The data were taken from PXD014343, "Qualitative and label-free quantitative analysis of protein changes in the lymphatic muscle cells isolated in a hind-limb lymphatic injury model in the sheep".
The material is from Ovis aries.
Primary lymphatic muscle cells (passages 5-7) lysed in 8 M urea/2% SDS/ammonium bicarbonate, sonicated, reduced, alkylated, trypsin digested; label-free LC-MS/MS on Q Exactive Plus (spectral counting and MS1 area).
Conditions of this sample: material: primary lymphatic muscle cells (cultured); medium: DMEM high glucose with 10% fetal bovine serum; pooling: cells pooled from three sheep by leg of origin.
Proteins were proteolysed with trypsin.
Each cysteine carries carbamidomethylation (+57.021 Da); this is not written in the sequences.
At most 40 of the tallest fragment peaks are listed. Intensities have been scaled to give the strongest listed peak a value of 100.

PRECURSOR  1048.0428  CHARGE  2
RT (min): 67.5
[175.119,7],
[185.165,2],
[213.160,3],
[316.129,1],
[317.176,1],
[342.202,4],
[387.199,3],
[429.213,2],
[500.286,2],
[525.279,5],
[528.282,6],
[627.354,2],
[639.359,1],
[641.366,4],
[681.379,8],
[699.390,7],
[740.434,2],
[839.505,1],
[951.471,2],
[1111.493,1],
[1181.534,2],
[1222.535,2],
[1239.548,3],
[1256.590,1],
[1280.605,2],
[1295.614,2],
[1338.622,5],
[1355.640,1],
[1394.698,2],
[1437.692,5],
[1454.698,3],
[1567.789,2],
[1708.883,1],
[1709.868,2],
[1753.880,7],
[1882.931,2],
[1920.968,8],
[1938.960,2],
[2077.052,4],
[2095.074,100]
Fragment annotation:
- y1, 175.119
- y3, 387.199
- y6, 699.390
- y11, 1256.590
- y12, 1355.640
- y14, 1567.789
- y15, 1753.880
- y16, 1882.931
- b2, 213.160
- b3, 342.202
- b4, 528.282
- b5, 641.366
- b6, 740.434
- b7, 839.505
- b15, 1708.883
- b17, 1920.968
- y6-H2O, 681.379
- y9-NH3, 951.471
- y10-NH3, 1111.493
- y11-NH3, 1239.548
- y12-NH3, 1338.622
- y13-NH3, 1437.692
- a2, 185.165
- a4, 500.286
- p, 2095.074
- internal EW, 316.129
- internal EWI, 429.213
- internal PDVGR, 525.279
Putative IDs:
#1 LVEWIVVQCGPDVGRPDR	confident, 99%
Mass error: +1.4 ppm
Bond coverage: 9 of 17
Neutral mass: 2094.071 Da